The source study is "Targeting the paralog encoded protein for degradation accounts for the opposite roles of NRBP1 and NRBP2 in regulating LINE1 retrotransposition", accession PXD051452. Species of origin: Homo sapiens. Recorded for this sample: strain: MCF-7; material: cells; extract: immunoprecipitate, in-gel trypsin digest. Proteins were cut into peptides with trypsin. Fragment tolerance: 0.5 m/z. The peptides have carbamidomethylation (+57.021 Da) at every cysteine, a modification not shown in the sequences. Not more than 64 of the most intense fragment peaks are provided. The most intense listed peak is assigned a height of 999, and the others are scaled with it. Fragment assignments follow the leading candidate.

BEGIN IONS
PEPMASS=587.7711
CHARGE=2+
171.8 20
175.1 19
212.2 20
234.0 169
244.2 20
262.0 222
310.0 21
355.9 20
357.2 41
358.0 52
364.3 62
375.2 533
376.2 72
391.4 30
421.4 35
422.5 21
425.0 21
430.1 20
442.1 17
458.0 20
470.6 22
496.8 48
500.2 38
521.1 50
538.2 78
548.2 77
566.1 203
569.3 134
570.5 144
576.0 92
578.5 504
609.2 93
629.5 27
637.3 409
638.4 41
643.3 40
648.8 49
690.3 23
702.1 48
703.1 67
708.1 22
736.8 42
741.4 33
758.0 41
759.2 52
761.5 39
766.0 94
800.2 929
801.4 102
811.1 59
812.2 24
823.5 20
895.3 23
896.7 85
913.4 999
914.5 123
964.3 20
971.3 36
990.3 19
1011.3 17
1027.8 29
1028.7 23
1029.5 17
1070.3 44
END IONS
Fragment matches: y3 +CGK at 364.3, y4 +W[+15.9949] at 566.1, y5 +A at 637.3, y6 +Y at 800.2, y7 +L at 913.4, b2 +NF at 262.0, b3 +L at 375.2, b4 +Y at 538.2, b5 +A at 609.2, b6 +W[+15.9949] at 811.1, b7 +C at 971.3, b3-H2O at 357.2, b3-NH3 at 358.0, b4-NH3 at 521.1, b8-NH3 at 1011.3, a2 at 234.0, precursor-H2O(2+) at 578.5, b3 M+1 at 376.2, y5 M+1 at 638.4, y6 M+1 at 801.4, b6 M+1 at 812.2, y7 M+1 at 914.5
Proposed peptide: NFLYAW[+15.9949]CGK
Confidence: very likely
Elemental formula: C55H75N13O14S
Precursor mass error: -0.1 ppm
Intensity explained: 74%
From protein: ATP-dependent RNA helicase A (DHX9, Q08211)
Measured neutral mass: 1173.528 Da
Order not fixed by the main ion series: N1-F2, G8-K9